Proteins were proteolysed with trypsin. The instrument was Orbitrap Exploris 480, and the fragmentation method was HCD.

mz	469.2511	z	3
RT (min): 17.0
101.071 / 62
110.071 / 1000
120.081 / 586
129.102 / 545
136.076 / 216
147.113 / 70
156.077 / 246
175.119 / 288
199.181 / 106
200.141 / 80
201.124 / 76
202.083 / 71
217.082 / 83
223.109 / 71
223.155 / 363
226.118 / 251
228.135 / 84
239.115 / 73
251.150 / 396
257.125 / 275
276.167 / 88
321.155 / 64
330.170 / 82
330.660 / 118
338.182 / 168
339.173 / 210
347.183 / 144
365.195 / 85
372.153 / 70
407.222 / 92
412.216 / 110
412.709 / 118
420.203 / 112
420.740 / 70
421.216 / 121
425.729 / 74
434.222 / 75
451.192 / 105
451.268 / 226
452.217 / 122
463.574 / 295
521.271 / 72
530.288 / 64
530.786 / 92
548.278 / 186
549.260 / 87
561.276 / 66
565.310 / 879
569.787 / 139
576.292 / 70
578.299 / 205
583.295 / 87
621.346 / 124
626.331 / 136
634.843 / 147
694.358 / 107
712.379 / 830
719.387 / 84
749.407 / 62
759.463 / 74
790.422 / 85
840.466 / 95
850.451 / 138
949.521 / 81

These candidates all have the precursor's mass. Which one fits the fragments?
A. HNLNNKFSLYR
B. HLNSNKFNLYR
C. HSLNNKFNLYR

Answer: B
For the b and y ions, the match counts are 6 for A, 15 for B and 11 for C.

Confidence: very high, 99%
Peak identities: 175.119 is y(1) +R, 338.182 is y(2) +Y, 451.268 is y(3) +L, 565.310 is y(4) +N, 712.379 is y(5) +F, 840.466 is y(6) +K, 420.740 is y(6)^2+, 521.271 is y(8)^2+ +SN, 578.299 is y(9)^2+ +N, 634.843 is y(10)^2+ +L, 251.150 is b(2) +HL, 365.195 is b(3) +N, 452.217 is b(4) +S, 694.358 is b(6) +NK, 421.216 is b(7)^2+ +F, 321.155 is y(2)-17, 548.278 is y(4)-17, 569.787 is y(9)-17^2+, 626.331 is y(10)-17^2+, 347.183 is b(3)-18, 434.222 is b(4)-18, 339.173 is b(6)-17^2+, 412.216 is b(7)-18^2+, 412.709 is b(7)-17^2+, 223.155 is a(2), 463.574 is precursor-17^3+, 200.141 is internal LN-28, 202.083 is internal NS, 228.135 is internal LN, 110.071 is imm. H, 120.081 is imm. F, 136.076 is imm. Y